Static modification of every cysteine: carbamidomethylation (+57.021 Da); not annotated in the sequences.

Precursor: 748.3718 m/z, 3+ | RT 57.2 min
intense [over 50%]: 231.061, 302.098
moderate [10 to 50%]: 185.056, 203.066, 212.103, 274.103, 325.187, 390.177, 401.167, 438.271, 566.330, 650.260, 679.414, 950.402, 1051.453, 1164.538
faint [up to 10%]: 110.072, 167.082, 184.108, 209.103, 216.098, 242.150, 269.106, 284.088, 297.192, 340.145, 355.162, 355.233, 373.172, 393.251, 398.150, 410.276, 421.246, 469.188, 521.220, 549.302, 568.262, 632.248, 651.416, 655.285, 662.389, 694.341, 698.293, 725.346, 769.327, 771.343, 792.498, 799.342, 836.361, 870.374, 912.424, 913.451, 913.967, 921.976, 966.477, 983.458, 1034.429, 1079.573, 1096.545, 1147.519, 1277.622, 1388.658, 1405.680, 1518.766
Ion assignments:
  110.072 Imm-H
  184.108 int. PN-CO
  203.066 a2
  209.103 int. HA
  212.103 int. PN
  216.098 int. TN
  231.061 b2
  242.150 int. IQ
  269.106 int. MH
  274.103 a3
  284.088 b3-H2O
  302.098 b3
  325.187 int. PNL
  340.145 int. MHA
  355.233 int. LIQ
  373.172 a4
  390.177 y3
  398.150 int. EMH
  401.167 b4
  438.271 int. PNLI
  469.188 int. EMHA
  521.220 y4
  566.330 int. PNLIQ
  632.248 y5-H2O
  650.260 y5
  679.414 int. PNLIQL
  694.341 y12-H2O^2
  725.346 b7
  836.361 y7
  921.976 y16^2
  950.402 y8
  1034.429 y9-NH3
  1051.453 y9
  1079.573 b10
  1147.519 y10-NH3
  1164.538 y10
  1277.622 y11
  1388.658 y12-NH3
  1405.680 y12
  1518.766 y13
Candidate: DDAVPNLIQLITNSVEMHAY [99%]
Molecular formula: C98H155N25O33S
Precursor error: -0.2 ppm
Intensity explained: 84%
Protein match: AP-1 complex subunit gamma-1 (AP1G1, O43747)
Neutral mass: 2242.094 Da
Residues the ladder does not order: P5-L7, S14-V15, H18-Y20

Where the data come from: Species sampled: Homo sapiens. Fragmentation | HCD.